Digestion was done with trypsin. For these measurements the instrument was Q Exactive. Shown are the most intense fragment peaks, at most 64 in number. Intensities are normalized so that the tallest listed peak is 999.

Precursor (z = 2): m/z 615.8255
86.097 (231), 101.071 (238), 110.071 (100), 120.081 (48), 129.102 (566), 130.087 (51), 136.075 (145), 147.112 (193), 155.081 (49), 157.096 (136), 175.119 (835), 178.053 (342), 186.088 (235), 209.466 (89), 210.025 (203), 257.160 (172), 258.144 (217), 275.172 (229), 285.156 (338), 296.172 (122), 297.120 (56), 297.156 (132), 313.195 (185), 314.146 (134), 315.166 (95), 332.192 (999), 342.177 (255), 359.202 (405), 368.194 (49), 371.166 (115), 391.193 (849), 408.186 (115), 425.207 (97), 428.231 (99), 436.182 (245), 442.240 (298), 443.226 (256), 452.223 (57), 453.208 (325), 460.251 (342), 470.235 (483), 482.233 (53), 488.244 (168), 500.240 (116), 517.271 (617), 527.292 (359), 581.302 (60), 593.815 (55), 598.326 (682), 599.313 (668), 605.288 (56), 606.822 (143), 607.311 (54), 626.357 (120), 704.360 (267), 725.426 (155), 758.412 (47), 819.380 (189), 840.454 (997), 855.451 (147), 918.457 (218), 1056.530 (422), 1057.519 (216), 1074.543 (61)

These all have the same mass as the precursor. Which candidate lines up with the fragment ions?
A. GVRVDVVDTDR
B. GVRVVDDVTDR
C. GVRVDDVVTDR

Option A. b and y ion matches: 14 for A, 11 for B and 11 for C.

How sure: high, 99%
Peak identities:
129.102 a2
157.096 b2
175.119 y1
296.172 b3-NH3
313.195 b3
391.193 y3
527.292 b5
605.288 y5
606.822 p-H2O++
607.311 p-NH3++
626.357 b6
704.360 y6
725.426 b7
819.380 y7
840.454 b8
918.457 y8
1056.530 b10
1057.519 y9-NH3
1074.543 y9